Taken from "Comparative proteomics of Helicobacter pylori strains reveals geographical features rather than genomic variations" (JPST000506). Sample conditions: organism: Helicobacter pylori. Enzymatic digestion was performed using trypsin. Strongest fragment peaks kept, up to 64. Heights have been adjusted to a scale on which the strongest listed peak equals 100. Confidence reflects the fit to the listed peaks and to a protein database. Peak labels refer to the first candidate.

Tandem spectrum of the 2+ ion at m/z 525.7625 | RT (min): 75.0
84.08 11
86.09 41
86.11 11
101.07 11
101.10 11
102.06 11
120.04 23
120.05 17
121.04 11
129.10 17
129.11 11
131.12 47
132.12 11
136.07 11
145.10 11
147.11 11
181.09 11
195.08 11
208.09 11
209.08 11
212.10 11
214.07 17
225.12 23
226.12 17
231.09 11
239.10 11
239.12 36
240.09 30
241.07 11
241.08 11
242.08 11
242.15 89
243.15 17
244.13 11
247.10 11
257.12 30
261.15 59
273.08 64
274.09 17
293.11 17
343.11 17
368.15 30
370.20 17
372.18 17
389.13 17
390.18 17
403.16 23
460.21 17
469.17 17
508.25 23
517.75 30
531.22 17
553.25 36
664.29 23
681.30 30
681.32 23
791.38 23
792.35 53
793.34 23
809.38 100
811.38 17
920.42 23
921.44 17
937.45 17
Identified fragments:
y1 +K: 147.11
y2 +N: 261.15
y3 +E: 390.18
y4 +Y: 553.25
y5 +Q: 681.32
y6 +Q: 809.38
y7 +Q: 937.45
b2 +LQ: 242.15
b3 +Q: 370.20
y1-H2O: 129.10
y2-H2O: 243.15
y2-NH3: 244.13
y3-H2O: 372.18
y5-NH3: 664.29
y6-H2O: 791.38
y6-NH3: 792.35
y7-NH3: 920.42
y7-H2O 2+: 460.21
b2-NH3: 225.12
int QQ: 257.12
int YE: 293.11
imm. K-NH3: 84.08
imm. L/I: 86.09
imm. Q: 101.07
imm. K: 101.10
imm. E: 102.06
imm. Y: 136.07
y6-NH3 iso1: 793.34
Sequences that fit:
- LQQQYENK, firm
Calculated mass: 1049.5142 Da; Mass error: -3.5 ppm; Intensity explained: 52%; Cleavages seen: 7 of 7; Observed mass: 1049.510 Da